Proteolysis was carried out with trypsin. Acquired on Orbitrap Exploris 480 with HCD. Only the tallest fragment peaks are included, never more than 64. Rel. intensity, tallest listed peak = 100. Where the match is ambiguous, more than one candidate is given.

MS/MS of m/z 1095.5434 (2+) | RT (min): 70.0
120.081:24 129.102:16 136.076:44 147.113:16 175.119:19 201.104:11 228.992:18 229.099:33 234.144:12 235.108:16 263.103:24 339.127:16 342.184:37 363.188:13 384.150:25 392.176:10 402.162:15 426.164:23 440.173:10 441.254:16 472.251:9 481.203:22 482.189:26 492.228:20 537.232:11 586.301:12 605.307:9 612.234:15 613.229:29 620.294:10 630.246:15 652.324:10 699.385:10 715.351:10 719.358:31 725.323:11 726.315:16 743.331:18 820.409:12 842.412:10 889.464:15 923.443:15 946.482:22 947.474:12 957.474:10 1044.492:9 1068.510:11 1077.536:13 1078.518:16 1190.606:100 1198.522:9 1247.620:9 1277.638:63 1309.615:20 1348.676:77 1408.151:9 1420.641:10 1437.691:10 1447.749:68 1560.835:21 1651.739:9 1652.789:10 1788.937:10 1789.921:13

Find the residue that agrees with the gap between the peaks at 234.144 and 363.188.
Observed 129.044, residue mass 129.043, matched to glutamate (E).

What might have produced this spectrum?
ETGNPMIVASPFGGINIEESK
Chance of being right: 99%
Lower-ranked matches: none in contention

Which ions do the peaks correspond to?
m/z 1190.606: y11
m/z 1348.676: y13
m/z 1447.749: y14
m/z 1277.638: y12
m/z 342.184: internal-PMI
m/z 229.099: internal-PM
m/z 719.358: y6
m/z 613.229: b6-NH3
m/z 482.189: b5-NH3
m/z 384.150: b4-H2O
m/z 120.081: immonium F
m/z 481.203: b5-H2O
m/z 946.482: y9
m/z 1560.835: y15
m/z 492.228: y4
m/z 743.331: b7
m/z 726.315: b7-NH3
m/z 129.102: y1-H2O
m/z 147.113: y1
m/z 441.254: internal-PMIV
m/z 612.234: b6-H2O
m/z 889.464: y8
m/z 402.162: b4
m/z 630.246: b6
m/z 363.188: y3
m/z 234.144: y2
m/z 586.301: internal-PFGGIN
m/z 725.323: b7-H2O
m/z 201.104: internal-PM-CO
m/z 1788.937: y17
m/z 842.412: b8
m/z 605.307: y5

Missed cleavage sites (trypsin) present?
Missed cleavages: none.